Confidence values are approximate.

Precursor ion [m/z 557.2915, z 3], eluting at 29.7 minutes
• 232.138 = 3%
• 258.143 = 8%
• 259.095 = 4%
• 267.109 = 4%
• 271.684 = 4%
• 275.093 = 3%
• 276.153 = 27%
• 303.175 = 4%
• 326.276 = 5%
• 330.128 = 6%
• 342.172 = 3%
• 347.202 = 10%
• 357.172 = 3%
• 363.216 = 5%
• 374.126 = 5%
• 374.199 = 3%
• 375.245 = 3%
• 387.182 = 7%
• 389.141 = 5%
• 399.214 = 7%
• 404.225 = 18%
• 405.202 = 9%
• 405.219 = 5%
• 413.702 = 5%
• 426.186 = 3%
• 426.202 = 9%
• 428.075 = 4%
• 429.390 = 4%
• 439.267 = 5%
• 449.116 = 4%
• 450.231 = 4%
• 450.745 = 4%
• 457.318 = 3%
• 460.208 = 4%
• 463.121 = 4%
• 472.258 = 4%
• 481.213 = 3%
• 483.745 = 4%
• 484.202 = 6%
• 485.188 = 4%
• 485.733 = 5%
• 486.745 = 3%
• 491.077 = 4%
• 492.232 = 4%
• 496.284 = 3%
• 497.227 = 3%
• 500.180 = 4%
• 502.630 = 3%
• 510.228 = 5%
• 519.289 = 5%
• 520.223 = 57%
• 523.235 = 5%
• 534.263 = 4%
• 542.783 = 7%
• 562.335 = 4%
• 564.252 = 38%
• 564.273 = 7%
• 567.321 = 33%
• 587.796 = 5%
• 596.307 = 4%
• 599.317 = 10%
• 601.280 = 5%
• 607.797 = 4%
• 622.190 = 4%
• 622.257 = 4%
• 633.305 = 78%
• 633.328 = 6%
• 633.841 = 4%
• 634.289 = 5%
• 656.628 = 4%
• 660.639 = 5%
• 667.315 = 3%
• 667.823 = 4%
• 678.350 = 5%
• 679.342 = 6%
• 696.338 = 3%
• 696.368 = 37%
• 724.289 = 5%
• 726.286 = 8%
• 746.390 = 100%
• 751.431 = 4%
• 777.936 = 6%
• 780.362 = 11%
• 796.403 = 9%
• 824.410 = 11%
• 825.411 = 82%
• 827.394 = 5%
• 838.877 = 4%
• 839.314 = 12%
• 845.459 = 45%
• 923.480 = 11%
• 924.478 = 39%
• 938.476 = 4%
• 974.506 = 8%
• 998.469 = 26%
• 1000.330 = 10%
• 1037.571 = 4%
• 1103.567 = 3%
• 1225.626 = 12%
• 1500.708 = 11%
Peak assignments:
276.15 y2 +EK
405.20 y3 +E
520.22 y4 +D
633.31 y5 +L
746.39 y6 +L
845.46 y7 +V
974.51 y8 +E
1103.57 y9 +E
587.80 y10(2+) +A
439.27 b5
496.28 b6 +G
567.32 b7 +A
696.37 b8 +E
825.41 b9 +E
924.48 b10 +V
1037.57 b11 +L
519.29 b11(2+)
258.14 y2-H2O
387.18 y3-H2O
607.80 y11-NH3(2+)
678.35 b8-H2O
679.34 b8-NH3
330.13 int(AEE)
Sequence: KPVGGGAEEVLLDEEK (prob. 99%)
Modified residues: none
Calculated monoisotopic mass: 1668.8570 Da
Precursor mass error: -2.6 ppm
Backbone bonds with an ion: 10 of 15
Protein: Protease II PtrB (ptrB, A0A0H3C724)
Organism: Caulobacter vibrioides
Precursor neutral mass: 1668.853 Da
Residues whose order the peaks leave open: K1-G5, E15-K16

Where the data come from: Organism(s): Caulobacter vibrioides NA1000. Recorded for this sample: strain: NA1000; material: whole cells. Proteins were subjected to digestion with trypsin. The instrument in this experiment was timsTOF Pro.